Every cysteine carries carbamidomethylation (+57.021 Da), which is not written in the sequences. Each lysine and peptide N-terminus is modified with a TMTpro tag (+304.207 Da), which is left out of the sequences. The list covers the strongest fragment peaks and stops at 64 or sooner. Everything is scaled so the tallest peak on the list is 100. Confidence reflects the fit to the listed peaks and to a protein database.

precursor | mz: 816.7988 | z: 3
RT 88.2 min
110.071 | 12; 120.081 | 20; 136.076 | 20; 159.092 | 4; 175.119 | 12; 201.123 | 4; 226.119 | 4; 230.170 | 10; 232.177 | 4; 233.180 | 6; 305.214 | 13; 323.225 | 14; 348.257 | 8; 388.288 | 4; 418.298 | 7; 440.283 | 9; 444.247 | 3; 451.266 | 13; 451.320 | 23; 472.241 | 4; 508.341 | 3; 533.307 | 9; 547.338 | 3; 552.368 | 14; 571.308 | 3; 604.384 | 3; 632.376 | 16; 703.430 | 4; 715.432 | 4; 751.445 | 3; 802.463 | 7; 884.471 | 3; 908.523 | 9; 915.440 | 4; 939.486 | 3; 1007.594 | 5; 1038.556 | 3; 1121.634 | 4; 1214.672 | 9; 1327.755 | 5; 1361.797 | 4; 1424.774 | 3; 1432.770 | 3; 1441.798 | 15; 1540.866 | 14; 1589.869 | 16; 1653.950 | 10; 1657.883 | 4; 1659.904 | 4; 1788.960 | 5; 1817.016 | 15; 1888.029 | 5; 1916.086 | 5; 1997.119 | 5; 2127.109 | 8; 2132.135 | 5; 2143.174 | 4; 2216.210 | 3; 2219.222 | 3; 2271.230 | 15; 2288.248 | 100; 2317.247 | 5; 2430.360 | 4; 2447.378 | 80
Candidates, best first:
1) PMVYLVNLSEKDYIR | near certain, 99%
Modifications: only the fixed ones
Formula: C100[13C]14H184N22[15N]4O30S
Monoisotopic mass: 2447.3743 Da
Mass error: +0.1 ppm
Share of listed intensity explained: 28%
Protein's organism: Rattus norvegicus
Neutral mass: 2447.375 Da
Stretches of unproven order: P1-M2, S9-D12, Y13-I14
Fragment assignments:
y1: 175.119
y3: 451.266
y7: 1214.672
y8: 1327.755
y9: 1441.798
y10: 1540.866
y11: 1653.950
y12: 1817.016
y13: 1916.086
b2: 533.307
b3: 632.376
b5: 908.523
b6: 1007.594
b7: 1121.634
y9-NH3: 1424.774
b13-H2O: 2143.174
a3: 604.384
imm. Y: 136.076
intact tag: 305.214

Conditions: Species sampled: Rattus norvegicus. The sample: material: hippocampus; time: aged (70 weeks old at start); tmt mix: ethanol gavage and water gavage rats; fraction: 21. Digested with trypsin. Spectra were acquired on Q Exactive HF.